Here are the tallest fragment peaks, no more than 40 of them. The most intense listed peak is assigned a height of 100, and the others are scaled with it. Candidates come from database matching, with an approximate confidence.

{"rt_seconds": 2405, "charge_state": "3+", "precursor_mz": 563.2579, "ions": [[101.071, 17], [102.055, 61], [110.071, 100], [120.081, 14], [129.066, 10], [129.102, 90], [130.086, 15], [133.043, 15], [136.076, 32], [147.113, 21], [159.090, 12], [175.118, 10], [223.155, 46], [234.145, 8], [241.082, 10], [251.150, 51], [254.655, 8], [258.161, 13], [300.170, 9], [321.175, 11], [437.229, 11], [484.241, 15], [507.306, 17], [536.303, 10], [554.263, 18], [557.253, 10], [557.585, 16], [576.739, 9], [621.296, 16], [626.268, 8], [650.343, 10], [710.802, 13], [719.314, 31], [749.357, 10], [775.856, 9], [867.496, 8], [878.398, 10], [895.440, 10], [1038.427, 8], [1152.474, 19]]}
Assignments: 147.11 = y1; 234.15 = y2; 321.18 = y3; 484.24 = y4; 621.30 = y5; 749.36 = y6; 878.40 = y7; 1038.43 = y8; 1152.47 = y9; 576.74 = y9++; 626.27 = y10++; 719.31 = y11++; 775.86 = y12++; 251.15 = b2; 437.23 = b3; 650.34 = b5; 129.10 = y1-H2O; 130.09 = y1-NH3; 710.80 = y11-NH3++; 223.16 = a2; 557.25 = p-H2O+++; 557.59 = p-NH3+++; 300.17 = internal LW; 101.07 = imm Q; 102.06 = imm E; 110.07 = imm H; 133.04 = imm C(cam); 136.08 = imm Y; 159.09 = imm W
Proposed sequence: HLWVNC(cam)EQHYSSK
Reliability: confident, 99%
Mods: carbamidomethylation on C6
Chemical formula: C74H106N22O22S
Share of listed intensity explained: 84%
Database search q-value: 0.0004
Order taken from the database: none

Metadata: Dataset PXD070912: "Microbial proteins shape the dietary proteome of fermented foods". Sample details: material: tempeh; extract: SDS lysate, S-Trap tryptic peptides. The digestion used trypsin. Instrument = Orbitrap Exploris 480; fragmentation = HCD.